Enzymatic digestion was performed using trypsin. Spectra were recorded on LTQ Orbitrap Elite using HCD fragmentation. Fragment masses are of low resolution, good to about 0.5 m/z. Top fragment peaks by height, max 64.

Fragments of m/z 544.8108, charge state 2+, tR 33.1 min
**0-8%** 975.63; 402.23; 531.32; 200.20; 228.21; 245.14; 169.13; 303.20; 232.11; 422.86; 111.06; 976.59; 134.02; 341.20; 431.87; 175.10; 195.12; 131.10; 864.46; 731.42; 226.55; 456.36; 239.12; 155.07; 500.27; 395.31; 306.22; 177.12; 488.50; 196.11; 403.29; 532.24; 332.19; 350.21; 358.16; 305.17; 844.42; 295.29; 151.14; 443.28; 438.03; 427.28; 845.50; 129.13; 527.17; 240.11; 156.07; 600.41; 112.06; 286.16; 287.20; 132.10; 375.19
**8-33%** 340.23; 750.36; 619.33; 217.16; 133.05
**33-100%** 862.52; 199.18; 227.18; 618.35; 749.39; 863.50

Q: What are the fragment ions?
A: [(175.10, "y1+"), (232.11, "y2+"), (303.20, "y3+"), (402.23, "y4+"), (531.32, "y5+"), (618.35, "y6+"), (749.39, "y7+"), (862.52, "y8+"), (431.87, "y8++"), (975.63, "y9+"), (227.18, "b2+"), (340.23, "b3+"), (422.86, "y8-H2O++"), (199.18, "a2+"), (403.29, "y4+ iso1"), (532.24, "y5+ iso1"), (619.33, "y6+ iso1"), (750.36, "y7+ iso1"), (863.50, "y8+ iso1"), (976.59, "y9+ iso1")]

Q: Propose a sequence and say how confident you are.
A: IILMSEVAGR
Conf.: very strong, 99%

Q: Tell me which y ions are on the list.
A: y1, y2, y3, y4, y5, y6, y7, y8 and y9.